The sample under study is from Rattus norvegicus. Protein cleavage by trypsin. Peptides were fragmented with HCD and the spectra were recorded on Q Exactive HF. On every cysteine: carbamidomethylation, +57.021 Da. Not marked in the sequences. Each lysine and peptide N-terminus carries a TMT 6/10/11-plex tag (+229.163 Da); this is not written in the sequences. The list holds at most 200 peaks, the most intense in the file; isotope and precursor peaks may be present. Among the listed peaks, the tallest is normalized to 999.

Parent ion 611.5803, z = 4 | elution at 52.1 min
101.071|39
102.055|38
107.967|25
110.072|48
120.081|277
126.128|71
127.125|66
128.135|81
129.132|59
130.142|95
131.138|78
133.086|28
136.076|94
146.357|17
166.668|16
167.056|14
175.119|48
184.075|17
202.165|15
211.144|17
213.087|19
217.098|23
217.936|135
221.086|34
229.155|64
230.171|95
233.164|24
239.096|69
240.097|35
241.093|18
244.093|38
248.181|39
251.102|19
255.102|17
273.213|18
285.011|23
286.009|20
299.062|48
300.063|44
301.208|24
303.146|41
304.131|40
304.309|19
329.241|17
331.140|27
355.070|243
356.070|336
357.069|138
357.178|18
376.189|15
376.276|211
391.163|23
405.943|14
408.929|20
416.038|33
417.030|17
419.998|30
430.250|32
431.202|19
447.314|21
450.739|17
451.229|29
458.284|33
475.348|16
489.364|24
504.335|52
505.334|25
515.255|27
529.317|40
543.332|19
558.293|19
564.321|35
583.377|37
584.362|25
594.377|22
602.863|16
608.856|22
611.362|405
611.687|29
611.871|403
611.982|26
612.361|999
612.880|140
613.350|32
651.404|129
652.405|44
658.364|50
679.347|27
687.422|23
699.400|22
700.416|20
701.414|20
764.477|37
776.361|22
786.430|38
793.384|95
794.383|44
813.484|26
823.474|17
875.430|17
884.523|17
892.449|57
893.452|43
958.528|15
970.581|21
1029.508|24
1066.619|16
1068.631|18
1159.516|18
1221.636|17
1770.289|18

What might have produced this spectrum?
VEAEQNEFIDQFIFQK
ID confidence: very high, 99%

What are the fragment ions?
* 376.276 = y1 +K
* 504.335 = y2 +Q
* 651.404 = y3 +F
* 764.477 = y4 +I
* 329.241 = b1 +V
* 458.284 = b2 +E
* 529.317 = b3 +A
* 658.364 = b4 +E
* 786.430 = b5 +Q
* 1029.508 = b7 +NE
* 699.400 = y9-17^2+
* 357.178 = int IDQ
* 376.189 = int FID
* 391.163 = int NEF
* 101.071 = imm. Q
* 102.055 = imm. E
* 120.081 = imm. F
* 230.171 = tag ion
* 126.128 = reporter ion
* 127.125 = reporter ion
* 128.135 = reporter ion
* 129.132 = reporter ion
* 130.142 = reporter ion
* 131.138 = reporter ion
* 505.334 = y2 iso1
* 652.405 = y3 iso1

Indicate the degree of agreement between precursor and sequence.
The error is +3.4 ppm, given a calculated m/z of 611.5782.

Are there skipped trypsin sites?
No missed cleavages.

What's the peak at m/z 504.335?
m/z 504.335 = y2; the last 2 residues (QK), charge 1+.